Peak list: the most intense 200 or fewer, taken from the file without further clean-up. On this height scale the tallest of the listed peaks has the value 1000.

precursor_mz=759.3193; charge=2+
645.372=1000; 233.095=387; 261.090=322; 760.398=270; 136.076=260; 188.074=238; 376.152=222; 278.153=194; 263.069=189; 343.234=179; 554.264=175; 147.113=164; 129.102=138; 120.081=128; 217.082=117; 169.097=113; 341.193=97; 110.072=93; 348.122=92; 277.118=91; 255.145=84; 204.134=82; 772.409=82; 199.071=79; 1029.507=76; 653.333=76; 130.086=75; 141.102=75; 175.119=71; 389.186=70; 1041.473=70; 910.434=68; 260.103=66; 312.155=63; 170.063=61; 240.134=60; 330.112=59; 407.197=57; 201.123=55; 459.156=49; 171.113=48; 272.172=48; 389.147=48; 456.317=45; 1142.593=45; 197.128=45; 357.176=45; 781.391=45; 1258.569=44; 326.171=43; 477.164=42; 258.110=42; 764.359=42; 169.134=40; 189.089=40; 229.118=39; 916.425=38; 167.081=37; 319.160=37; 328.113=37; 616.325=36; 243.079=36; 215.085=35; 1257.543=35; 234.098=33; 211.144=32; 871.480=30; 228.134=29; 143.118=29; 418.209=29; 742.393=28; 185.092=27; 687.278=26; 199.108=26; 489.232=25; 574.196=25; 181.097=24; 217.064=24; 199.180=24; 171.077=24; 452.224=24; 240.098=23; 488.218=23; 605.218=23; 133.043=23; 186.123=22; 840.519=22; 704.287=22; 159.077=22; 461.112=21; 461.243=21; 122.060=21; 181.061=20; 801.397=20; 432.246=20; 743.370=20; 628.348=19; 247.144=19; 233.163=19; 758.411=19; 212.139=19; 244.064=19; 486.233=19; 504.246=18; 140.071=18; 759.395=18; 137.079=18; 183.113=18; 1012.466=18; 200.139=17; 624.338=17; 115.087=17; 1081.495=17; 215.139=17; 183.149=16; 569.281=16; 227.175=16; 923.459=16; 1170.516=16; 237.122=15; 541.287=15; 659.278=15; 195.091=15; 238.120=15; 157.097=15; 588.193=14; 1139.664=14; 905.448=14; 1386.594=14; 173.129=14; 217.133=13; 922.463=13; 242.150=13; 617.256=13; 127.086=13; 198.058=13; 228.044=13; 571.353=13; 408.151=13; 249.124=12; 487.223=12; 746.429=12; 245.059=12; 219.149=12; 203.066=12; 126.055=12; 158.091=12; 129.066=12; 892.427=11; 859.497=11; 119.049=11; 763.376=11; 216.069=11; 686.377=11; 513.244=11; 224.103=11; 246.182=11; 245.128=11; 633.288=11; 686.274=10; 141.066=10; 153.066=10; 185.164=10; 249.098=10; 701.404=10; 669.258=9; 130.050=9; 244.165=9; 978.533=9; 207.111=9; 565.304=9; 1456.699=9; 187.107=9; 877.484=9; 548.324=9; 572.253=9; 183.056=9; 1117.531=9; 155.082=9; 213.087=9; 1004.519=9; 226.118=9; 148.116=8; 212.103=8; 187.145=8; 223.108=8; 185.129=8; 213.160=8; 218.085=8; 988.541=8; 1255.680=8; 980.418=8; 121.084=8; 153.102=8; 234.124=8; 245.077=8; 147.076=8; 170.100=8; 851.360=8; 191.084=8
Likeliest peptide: MESEMEQVFEMK (0.99)
Share of listed intensity explained: 29%
Cleavages seen: 11 of 11
Order taken from the database: none
Explained peaks: 233.095 (a2), 261.090 (b2), 278.153 (y2), 554.264 (y4), 147.113 (y1), 129.102 (y1-H2O), 120.081 (immonium F), 348.122 (b3), 653.333 (y5), 130.086 (y1-NH3), 389.186 (y3-H2O), 1041.473 (y8), 910.434 (y7), 330.112 (b3-H2O), 407.197 (y3), 459.156 (b4-H2O), 389.147 (int MEQ), 357.176 (int EQV), 781.391 (y6), 477.164 (b4), 764.359 (y6-NH3), 243.079 (b2-H2O), 1257.543 (y10), 234.098 (a2+i), 488.218 (int MEQV), 504.246 (int EQVF), 1170.516 (y9), 1386.594 (y11), 892.427 (y7-H2O), 763.376 (y6-H2O), 148.116 (y1+i), 121.084 (immonium F+i)

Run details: Organisms in this study: Spodoptera frugiperda and Trichoplusia ni. Digestion enzyme: trypsin. These are deconvoluted peaks, so an ion of higher charge, the precursor included, can appear at its 1+ m/z.